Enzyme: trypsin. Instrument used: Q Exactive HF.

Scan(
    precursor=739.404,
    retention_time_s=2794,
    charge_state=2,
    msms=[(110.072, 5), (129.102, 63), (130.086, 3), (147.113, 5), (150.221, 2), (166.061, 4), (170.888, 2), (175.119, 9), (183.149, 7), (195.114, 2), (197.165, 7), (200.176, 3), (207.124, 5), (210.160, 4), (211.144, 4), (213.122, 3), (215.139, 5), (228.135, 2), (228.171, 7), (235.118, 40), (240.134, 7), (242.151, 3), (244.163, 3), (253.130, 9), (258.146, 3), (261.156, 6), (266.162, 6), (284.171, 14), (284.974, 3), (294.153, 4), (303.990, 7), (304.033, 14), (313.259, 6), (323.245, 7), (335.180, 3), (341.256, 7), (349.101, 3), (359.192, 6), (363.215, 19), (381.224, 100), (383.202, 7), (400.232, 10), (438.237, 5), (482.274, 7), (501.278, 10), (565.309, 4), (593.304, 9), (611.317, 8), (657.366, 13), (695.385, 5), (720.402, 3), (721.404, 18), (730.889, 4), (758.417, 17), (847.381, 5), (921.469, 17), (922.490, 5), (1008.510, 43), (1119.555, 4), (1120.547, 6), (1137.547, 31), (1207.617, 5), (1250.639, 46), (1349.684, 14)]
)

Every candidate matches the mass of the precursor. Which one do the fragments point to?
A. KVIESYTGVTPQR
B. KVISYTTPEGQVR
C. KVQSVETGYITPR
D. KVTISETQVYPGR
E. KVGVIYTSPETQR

A (KVIESYTGVTPQR).

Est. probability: 0.99
Annotated peaks:
y1 175.119
a2 200.176
b2-H2O 210.160
b2-NH3 211.144
b2 228.171
int(TGV-H2O) 240.134
int(TGV) 258.146
a3 313.259
b3-H2O 323.245
b3 341.256
int(TGVT) 359.192
y3-NH3 383.202
y3 400.232
y4 501.278
y6 657.366
b6 720.402
precursor-NH3^2 730.889
y7 758.417
y8 921.469
y9 1008.510
y10-H2O 1119.555
y10 1137.547
y11 1250.639